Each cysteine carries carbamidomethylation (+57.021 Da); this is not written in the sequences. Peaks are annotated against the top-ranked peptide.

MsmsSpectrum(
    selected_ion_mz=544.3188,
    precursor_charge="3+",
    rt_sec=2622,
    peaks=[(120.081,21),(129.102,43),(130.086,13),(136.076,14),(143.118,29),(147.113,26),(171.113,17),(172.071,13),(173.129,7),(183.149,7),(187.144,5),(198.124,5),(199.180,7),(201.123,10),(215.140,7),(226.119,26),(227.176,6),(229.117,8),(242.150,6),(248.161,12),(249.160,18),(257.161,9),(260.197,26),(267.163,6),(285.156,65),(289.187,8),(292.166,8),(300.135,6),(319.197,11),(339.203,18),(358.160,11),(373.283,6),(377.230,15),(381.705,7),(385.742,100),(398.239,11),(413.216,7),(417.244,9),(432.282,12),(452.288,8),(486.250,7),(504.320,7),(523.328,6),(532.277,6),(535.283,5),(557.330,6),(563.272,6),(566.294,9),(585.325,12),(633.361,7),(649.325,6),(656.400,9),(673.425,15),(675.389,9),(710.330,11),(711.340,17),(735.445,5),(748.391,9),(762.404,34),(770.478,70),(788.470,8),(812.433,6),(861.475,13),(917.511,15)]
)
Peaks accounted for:
147.113	y(1)+
248.161	y(2)+
319.197	y(3)+
432.282	y(4)+
673.425	y(6)+
770.478	y(7)+
385.742	y(7)++
504.320	b(4)+
633.361	b(5)+
762.404	b(6)+
381.705	b(6)++
861.475	b(7)+
129.102	y(1)-H2O+
130.086	y(1)-NH3+
656.400	y(6)-NH3+
377.230	y(7)-NH3++
535.283	b(9)-NH3++
249.160	a(2)+
198.124	PQ-CO internal
199.180	LL-CO internal
201.123	VE-CO internal
226.119	PQ internal
227.176	LL internal
229.117	VE internal
242.150	QL internal
292.166	YK internal
339.203	PQL internal
358.160	VEE internal
452.288	PQLL internal
523.328	PQLLA internal
136.076	immonium Y
Leading candidate: IYKVEEVPQLLATK (0.99)
Monoisotopic mass: 1629.9342 Da | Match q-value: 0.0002 | Source protein: NADH dehydrogenase [ubiquinone] 1 beta subcomplex subunit 3 (PSYICH_LOCUS14807, A0A9P0DAB4) | Species: Psylliodes chrysocephalus | Neutral mass: 1629.935 Da

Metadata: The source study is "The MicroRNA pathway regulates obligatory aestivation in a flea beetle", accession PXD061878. The sample was sourced from Psylliodes chrysocephalus. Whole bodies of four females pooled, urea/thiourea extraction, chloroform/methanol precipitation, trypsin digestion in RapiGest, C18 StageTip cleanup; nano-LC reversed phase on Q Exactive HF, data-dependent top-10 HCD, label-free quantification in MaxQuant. Experimental condition: material: whole body, adult females (pool of 4). enzyme=trypsin. The fragments were produced by HCD.